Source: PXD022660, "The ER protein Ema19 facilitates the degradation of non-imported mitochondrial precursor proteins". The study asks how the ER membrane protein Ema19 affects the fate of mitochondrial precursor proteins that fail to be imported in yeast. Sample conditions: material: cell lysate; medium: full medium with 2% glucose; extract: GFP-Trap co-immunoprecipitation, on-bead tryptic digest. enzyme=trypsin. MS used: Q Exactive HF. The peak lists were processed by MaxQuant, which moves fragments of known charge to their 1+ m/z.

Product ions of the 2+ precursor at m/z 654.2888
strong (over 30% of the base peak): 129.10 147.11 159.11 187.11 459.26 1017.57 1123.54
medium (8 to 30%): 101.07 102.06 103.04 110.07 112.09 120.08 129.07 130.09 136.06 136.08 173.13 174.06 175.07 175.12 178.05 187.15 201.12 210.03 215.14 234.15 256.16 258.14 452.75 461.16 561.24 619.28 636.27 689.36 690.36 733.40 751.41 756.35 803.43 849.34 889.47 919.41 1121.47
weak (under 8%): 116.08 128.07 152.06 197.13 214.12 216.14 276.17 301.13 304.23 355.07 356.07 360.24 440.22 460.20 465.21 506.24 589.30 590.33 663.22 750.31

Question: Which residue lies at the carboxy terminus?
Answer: Lysine (K)

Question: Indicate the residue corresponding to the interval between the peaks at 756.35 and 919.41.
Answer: Observed 163.06, residue mass 163.06, matched to tyrosine (Y).

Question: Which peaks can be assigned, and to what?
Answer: 147.11 y1; 234.15 y2; 459.26 y5; 619.28 y6; 756.35 y7; 919.41 y8; 1121.47 y10; 561.24 y10++; 187.11 b2; 129.10 y1-H2O; 130.09 y1-NH3; 216.14 y2-H2O; 159.11 a2; 461.16 int YHC(+57.02); 110.07 imm. H; 136.08 imm. Y

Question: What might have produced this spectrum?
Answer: SVSDYHC(+57.02)PGASK
Estimated confidence: very strong, 99%

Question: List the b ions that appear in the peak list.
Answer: b2.